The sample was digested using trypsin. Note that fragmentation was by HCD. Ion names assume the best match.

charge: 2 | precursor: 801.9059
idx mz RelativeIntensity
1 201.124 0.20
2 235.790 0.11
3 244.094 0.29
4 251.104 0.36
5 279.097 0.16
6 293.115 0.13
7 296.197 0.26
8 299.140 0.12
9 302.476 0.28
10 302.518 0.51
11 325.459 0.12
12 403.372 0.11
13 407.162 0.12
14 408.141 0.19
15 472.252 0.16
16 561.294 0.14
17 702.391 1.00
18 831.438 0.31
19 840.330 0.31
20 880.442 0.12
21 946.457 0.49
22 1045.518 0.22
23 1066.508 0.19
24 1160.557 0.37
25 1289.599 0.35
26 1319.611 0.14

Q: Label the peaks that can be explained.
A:
201.124 → b2
296.197 → b3-H2O
702.391 → y6
831.438 → y7
946.457 → y8
1045.518 → y9
1160.557 → y10
1289.599 → y11

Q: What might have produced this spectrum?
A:
1) ISIEDVDEPPVFSR (99%)